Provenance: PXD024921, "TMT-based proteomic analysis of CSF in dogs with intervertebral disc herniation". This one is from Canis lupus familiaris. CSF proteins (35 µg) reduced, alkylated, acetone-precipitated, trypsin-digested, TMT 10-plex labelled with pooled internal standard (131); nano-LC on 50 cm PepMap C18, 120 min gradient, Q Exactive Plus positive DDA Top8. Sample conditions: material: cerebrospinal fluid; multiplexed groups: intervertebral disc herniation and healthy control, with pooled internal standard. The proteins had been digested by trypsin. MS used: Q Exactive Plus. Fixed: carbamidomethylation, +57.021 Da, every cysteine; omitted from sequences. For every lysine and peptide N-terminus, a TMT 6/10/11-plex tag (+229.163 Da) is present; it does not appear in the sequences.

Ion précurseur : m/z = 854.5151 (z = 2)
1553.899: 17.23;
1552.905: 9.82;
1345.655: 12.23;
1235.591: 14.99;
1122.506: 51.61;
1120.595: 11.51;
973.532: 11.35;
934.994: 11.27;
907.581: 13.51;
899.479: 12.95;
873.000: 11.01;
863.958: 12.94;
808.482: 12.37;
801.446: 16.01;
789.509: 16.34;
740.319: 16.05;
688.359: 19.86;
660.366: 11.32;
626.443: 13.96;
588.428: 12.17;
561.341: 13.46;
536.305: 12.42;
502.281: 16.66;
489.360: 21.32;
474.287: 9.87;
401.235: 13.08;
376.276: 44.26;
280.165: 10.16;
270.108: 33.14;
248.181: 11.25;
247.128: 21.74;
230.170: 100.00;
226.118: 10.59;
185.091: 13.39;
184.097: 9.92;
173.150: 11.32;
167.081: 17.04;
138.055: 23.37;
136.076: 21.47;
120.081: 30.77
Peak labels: imm. F = 120.081 | intact tag = 230.170 | y1 = 376.276 | b2 = 401.235 | a3 = 474.287 | y2 = 489.360 | b3 = 502.281 | y3 = 588.428 | a4 = 660.366 | b4 = 688.359 | y5-NH3 = 789.509 | b5 = 801.446 | y6 = 907.581 | b7 = 973.532 | b8 = 1120.595
Hits:
  GNTWLTAFVLK (prob. 0.99)
Theoretical neutral mass: 1707.0125 Da
Matched intensity: 46%
Cleavages seen: 8 of 10
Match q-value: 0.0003
Neutral mass: 1707.016 Da